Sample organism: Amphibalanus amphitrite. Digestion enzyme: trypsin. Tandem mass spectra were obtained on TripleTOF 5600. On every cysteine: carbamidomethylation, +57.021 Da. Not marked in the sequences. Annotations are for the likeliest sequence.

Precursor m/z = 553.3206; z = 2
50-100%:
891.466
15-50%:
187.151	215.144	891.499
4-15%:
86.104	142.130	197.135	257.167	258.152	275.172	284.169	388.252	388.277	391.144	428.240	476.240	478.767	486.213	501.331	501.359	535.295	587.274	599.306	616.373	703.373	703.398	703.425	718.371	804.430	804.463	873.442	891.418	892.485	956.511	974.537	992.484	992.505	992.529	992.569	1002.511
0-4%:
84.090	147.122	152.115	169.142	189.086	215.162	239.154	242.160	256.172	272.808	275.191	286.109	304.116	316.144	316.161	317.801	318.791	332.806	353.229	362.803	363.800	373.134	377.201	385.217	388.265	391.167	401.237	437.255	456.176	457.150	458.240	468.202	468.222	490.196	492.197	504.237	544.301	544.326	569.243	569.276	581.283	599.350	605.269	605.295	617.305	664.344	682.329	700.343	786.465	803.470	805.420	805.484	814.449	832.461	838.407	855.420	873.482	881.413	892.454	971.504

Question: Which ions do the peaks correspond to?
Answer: 187.151 is a2+, 189.086 is TS internal, 197.135 is b2-H2O+, 215.144 is b2+, 258.152 is y2-NH3+, 275.172 is y2+, 284.169 is b3-H2O+, 304.116 is TSD internal, 316.144 is SDI internal, 385.217 is b4-H2O+, 388.252 is y3+, 391.144 is STSD internal, 437.255 is y8-H2O++, 501.331 is y4+, 544.301 is prec-H2O++, 587.274 is b6-H2O+, 599.350 is y5-NH3+, 605.269 is b6+, 616.373 is y5+, 700.343 is b7-H2O+, 703.398 is y6+, 718.371 is b7+, 786.465 is y7-H2O+, 804.430 is y7+, 805.420 is y7+ isotope, 873.482 is y8-H2O+, 891.466 is y8+, 892.454 is y8+ isotope, 974.537 is y9-H2O+, 992.529 is y9+

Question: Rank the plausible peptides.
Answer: LTSTSDILQK (very strong)

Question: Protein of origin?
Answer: Uncharacterized protein (FJT64_016202, A0A6A4XDL2), residues 459 to 468 (shared; other genes: 1).

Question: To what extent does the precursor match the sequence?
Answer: The m/z should be 553.3086 in theory, so the error is +21.7 ppm.